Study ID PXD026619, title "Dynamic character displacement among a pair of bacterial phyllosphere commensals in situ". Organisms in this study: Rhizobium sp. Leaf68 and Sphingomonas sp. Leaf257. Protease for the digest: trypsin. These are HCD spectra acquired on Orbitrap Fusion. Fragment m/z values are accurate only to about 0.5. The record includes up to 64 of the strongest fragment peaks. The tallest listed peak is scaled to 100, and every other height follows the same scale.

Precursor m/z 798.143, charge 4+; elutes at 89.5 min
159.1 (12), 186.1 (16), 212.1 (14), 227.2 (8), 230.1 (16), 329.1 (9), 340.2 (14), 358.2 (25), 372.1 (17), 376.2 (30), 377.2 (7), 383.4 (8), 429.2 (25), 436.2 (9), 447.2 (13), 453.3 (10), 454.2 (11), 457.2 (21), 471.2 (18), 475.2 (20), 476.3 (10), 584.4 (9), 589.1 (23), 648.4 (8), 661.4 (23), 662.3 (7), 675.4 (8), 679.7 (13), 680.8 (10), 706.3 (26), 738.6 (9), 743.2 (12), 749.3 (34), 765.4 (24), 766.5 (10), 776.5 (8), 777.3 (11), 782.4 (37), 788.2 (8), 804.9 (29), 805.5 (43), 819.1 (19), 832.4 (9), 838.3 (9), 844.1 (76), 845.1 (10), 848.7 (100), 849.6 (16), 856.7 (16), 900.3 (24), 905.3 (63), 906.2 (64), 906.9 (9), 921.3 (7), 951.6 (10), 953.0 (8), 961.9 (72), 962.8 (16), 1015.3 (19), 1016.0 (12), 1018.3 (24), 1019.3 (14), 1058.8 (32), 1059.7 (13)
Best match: (-17.03)-QYTVWGQVESGMEHVDALPKGEPPRNPGK
ID confidence: high, 99%
Elemental formula: C141H213N39O44S; Calculated mass: 3188.5349 Da; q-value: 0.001; Neutral mass: 3188.543 Da
Annotated peaks:
y7: 765.4
y7²⁺: 383.4
y9: 951.6
y11²⁺: 589.1
y14²⁺: 738.6
y15²⁺: 788.2
y16²⁺: 856.7
y17²⁺: 921.3
y20²⁺: 1058.8
y20³⁺: 706.3
y21³⁺: 749.3
y22³⁺: 782.4
y24³⁺: 844.1
y25³⁺: 906.2
b3: 376.2
b4: 475.2
b5: 661.4
b12²⁺: 675.4
y2-H2O: 186.1
b3-H2O: 358.2
b4-H2O: 457.2
y19²⁺ or b28³⁺: 1015.3
W immonium: 159.1
b3 M+1: 377.2
b5 M+1: 662.3
y7 M+1: 766.5